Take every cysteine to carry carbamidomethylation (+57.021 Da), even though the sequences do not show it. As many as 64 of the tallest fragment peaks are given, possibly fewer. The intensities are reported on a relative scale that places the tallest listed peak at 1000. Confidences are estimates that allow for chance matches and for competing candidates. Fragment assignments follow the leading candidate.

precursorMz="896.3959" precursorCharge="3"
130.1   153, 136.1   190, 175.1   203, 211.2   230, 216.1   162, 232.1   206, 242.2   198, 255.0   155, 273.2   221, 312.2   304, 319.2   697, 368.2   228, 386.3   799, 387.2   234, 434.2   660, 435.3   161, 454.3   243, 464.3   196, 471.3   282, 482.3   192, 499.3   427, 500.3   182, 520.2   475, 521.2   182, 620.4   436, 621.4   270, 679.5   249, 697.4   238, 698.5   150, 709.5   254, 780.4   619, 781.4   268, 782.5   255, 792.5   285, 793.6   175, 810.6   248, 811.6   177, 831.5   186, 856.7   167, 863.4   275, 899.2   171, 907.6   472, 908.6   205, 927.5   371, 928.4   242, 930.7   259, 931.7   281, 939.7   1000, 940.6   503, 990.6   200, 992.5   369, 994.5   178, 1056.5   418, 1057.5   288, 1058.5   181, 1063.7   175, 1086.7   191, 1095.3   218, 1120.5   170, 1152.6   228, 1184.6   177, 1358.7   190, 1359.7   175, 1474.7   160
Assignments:
Imm-Y	136.1
y1	175.1
y2	232.1
y3	319.2
b4-18	368.2
b4	386.3
b4 isotope	387.2
y4	434.2
y4 isotope	435.3
y7(2+)	464.3
a5	471.3
b5-17	482.3
b5	499.3
b5 isotope	500.3
y5	620.4
b7	709.5
y6	780.4
y6 isotope	781.4
b8-18	792.5
b8-18 isotope	793.6
b8	810.6
b9	907.6
b9 isotope	908.6
y7	927.5
y7 isotope	928.4
y16(2+)	939.7
b10	994.5
y8	1056.5
y8 isotope	1057.5
y19(2+)	1095.3
y9	1184.6
y11	1358.7
y11 isotope	1359.7
Peptide: IGSQLPLTPSGYDSSQEM(ox)CWDSGR (near certain)
Modified residues: oxidation on M18 | Calculated monoisotopic mass: 2686.1639 Da | Bonds covered: 16 of 23 | Species: Toxoplasma gondii | Order not fixed by the main ion series: I1-Q4, P6-L7, G11-D13

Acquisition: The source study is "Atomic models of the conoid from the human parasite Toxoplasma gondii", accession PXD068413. Taxonomy: Toxoplasma gondii. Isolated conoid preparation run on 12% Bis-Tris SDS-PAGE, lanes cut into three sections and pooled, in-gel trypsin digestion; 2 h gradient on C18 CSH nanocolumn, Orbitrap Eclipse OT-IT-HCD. Digestion protease: trypsin. The mass spectrometer was Orbitrap Eclipse. The fragment scans are low resolution (about ±0.5 m/z).